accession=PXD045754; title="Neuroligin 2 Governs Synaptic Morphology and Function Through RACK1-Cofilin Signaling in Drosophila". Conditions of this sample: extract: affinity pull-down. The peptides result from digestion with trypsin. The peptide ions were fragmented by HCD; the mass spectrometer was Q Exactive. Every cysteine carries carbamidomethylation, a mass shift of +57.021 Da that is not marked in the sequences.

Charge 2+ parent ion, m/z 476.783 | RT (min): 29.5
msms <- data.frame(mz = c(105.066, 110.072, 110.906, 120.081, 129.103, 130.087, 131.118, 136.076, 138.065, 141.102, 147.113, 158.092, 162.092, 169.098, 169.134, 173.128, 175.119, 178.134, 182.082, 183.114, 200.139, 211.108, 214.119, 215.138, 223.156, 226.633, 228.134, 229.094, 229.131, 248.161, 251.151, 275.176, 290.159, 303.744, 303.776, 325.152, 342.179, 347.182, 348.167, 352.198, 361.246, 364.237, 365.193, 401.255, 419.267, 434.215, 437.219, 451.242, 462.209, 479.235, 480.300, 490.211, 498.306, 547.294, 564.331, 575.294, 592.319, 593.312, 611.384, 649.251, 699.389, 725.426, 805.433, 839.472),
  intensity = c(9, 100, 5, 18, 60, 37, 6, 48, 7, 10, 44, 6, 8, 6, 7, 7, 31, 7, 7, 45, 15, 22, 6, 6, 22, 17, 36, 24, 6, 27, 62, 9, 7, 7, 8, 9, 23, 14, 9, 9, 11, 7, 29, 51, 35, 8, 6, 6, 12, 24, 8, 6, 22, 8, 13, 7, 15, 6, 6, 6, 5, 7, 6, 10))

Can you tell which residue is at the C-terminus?
The residue is lysine (K).

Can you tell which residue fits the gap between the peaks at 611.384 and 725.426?
The gap amounts to 114.042; the matching residue is asparagine (N) at residue mass 114.043.

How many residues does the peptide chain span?
The peptide is 8 residues long.

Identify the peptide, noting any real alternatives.
LNNLHLTK
Certainty: 99%

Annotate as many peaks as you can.
110.072 [immonium H], 129.103 [y1-H2O+], 130.087 [y1-NH3+], 147.113 [y1+], 200.139 [a2+], 211.108 [b2-NH3+], 228.134 [b2+], 248.161 [y2+], 325.152 [b3-NH3+], 342.179 [b3+], 352.198 [internal HLT], 361.246 [y3+], 364.237 [internal LHL], 365.193 [internal NLH], 479.235 [internal NNLH], 480.300 [y4-H2O+], 498.306 [y4+], 575.294 [b5-NH3+], 592.319 [b5+], 611.384 [y5+], 725.426 [y6+], 839.472 [y7+]